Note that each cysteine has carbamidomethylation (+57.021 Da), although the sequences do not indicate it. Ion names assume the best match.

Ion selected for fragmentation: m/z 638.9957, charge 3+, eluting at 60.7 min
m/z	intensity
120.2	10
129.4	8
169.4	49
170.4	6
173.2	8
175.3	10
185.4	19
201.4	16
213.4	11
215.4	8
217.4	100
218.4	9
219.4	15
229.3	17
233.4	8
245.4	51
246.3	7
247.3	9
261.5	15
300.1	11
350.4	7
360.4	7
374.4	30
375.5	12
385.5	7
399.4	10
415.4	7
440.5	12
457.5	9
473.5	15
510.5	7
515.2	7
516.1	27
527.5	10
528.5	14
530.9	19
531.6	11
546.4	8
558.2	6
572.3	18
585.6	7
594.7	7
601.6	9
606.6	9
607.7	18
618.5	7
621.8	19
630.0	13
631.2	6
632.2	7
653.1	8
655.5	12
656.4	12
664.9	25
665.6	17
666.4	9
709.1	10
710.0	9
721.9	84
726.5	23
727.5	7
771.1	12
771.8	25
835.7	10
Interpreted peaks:
y1 175.3
y3 440.5
y4 527.5
y5 655.5
y6 726.5
y10 2+ 572.3
y11 2+ 607.7
y12 2+ 664.9
y14 2+ 771.1
y15 2+ 835.7
b2 245.4
b3 374.4
b4 473.5
y4-NH3 510.5
a2 217.4
y6 iso1 727.5
ID: IMEVIDAITTTAQSHQR with an M+1 precursor, low; or IMEVIDAITTTAQ(deam)SHQR, very low
A deamidated peptide is hard to tell from a heavier isotope of the unmodified one.
Observed mass: 1913.965 Da (M+1 peak)

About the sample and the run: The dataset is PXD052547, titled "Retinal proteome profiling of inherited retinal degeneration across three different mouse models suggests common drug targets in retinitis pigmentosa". The sample was sourced from Mus musculus. Sample conditions: material: retina; genotype: RhoP23H/WT heterozygous; health: retinitis pigmentosa model (autosomal dominant). enzyme=trypsin. The instrument in this experiment was Orbitrap Fusion Lumos; ions were fragmented by HCD. Expect fragment mass errors of up to 0.5 m/z.